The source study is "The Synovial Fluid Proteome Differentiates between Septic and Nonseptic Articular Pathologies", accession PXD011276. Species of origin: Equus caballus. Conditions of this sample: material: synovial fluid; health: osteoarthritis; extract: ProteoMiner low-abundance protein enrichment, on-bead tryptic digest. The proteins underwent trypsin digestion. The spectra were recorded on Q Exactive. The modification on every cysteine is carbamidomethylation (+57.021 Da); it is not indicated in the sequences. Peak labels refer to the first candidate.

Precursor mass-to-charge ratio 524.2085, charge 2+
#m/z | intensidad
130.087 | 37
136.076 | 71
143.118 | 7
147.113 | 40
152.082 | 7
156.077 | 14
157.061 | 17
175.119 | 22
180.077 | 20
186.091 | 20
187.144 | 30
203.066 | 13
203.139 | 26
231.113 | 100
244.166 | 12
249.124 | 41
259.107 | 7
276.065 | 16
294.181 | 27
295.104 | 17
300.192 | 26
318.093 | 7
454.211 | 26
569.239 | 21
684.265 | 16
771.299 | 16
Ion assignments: 147.113 [y1] | 294.181 [y2] | 454.211 [y3] | 569.239 [y4] | 684.265 [y5] | 771.299 [y6] | 130.087 [y1-NH3] | 259.107 [b2-H2O] | 249.124 [a2] | 318.093 [int. SDD]
Peptide call: EFSDDCFK (prob. 99%)
Molecular formula: C45H62N10O17S; Error: +0.9 ppm; Share of listed intensity explained: 36%; Bonds covered: 6 of 7; Precursor neutral mass: 1046.402 Da; Order not shown by the fragments: E1-F2